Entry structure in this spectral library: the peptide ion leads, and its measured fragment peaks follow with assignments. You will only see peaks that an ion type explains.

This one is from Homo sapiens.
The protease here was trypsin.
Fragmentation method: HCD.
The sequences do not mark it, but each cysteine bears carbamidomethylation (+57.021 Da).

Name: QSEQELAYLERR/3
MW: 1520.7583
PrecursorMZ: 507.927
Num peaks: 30
101.071 7 a_1
102.055 18 immonium E
136.076 4 immonium Y
166.114 18 y_2 2+
175.119 10 y_1
188.103 2 a_2
198.088 3 b_2-H2O
199.071 8 b_2-NH3
240.097 3 int(EQ-H2O)
258.108 2 int(EQ)
331.220 2 y_2
368.708 4 y_5 2+
404.227 26 y_6 2+
456.171 3 b_4-NH3
460.769 23 y_7 2+
501.922 100 parent-H2O 3+
516.284 3 y_8-H2O 2+
525.290 34 y_8 2+
556.319 2 y_4-NH3
580.806 20 y_9-NH3 2+
584.230 3 b_5-H2O
585.215 2 b_5-NH3
589.320 36 y_9 2+
644.835 18 y_10-H2O 2+
653.841 22 y_10 2+
688.351 3 y_11-H2O 2+
697.355 20 y_11 2+
719.381 4 y_5-NH3
790.420 4 y_6-NH3
1173.537 3 b_10-H2O
Conf.: secure